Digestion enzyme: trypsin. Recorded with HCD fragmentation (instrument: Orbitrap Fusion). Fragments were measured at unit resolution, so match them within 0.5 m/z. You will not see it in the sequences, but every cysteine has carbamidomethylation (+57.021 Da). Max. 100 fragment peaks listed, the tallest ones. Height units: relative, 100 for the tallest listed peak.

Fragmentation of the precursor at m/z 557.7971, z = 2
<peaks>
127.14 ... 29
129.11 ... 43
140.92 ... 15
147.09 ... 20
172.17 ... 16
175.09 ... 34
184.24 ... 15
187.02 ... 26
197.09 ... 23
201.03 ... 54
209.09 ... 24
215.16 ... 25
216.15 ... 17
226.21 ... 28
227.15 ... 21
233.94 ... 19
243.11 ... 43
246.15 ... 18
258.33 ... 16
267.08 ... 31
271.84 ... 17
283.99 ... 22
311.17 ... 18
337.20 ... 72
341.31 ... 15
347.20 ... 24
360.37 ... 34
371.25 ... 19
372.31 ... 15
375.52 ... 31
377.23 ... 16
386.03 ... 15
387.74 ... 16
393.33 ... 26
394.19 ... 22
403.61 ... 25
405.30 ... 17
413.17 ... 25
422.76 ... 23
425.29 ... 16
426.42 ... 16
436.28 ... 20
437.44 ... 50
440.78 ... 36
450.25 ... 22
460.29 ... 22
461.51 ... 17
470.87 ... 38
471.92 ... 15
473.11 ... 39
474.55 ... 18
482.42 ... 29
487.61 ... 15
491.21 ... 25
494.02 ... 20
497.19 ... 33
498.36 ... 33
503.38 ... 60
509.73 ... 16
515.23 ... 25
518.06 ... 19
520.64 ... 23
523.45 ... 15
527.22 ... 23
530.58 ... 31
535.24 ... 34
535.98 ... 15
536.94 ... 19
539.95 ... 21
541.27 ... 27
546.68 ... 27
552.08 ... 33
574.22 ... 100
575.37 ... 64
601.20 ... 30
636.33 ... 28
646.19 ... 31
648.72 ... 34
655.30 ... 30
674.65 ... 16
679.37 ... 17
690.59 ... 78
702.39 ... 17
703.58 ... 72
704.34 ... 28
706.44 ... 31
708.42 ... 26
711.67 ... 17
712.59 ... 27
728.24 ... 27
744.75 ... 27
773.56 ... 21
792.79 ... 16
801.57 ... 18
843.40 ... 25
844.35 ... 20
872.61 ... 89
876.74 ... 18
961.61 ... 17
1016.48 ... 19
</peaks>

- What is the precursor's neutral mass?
  Take the m/z, subtract 1.00728, multiply what remains by 2, and you get 1113.580 Da.

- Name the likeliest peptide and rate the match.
  LEAQVAGAEAR
Posterior probability: 99%

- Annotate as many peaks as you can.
  175.09 y1, 246.15 y2, 503.38 y5, 574.22 y6, 337.20 y7^2, 801.57 y8, 872.61 y9, 243.11 b2, 541.27 b5, 425.29 b4-17, 215.16 a2

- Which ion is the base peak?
  The peak at m/z 574.22 is the ion y6, which here means the last 6 residues (AGAEAR), charge 1+.